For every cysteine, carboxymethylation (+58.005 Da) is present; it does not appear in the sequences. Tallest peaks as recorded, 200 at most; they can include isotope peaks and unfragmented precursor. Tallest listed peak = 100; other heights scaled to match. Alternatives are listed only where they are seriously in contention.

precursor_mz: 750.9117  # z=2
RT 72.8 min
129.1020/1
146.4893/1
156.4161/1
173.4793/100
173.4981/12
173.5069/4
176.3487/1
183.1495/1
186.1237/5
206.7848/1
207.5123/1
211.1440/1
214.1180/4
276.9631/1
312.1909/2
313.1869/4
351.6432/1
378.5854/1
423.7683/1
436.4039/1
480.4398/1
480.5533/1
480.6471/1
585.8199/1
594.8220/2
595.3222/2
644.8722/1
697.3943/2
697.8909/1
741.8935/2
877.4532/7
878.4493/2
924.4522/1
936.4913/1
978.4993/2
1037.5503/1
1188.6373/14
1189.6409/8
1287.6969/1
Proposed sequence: NVVPLTPFTTQQR (probable, 90%)
Mods: none | Formula: C67H109N19O20 | Monoisotopic mass: 1499.8096 Da | Intensity explained: 28% | Precursor neutral mass: 1499.809 Da
Peaks accounted for: 877.4532 y7 | 978.4993 y8 | 1188.6373 y10 | 594.8220 y10(2+) | 1287.6969 y11 | 214.1180 b2 | 313.1869 b3 | 585.8199 y10-H2O(2+) | 186.1237 a2 | 312.1909 internal-PLT | 595.3222 y10(2+) M+1 | 878.4493 y7 M+1 | 1189.6409 y10 M+1

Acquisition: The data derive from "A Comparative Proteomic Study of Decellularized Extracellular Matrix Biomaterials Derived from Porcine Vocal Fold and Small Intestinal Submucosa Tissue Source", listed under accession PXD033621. Taxon: Sus scrofa. Conditions of this sample: material: vocal fold; treatment: native (not decellularized). Peptides were generated by digestion with trypsin. Acquisition instrument: Orbitrap Fusion.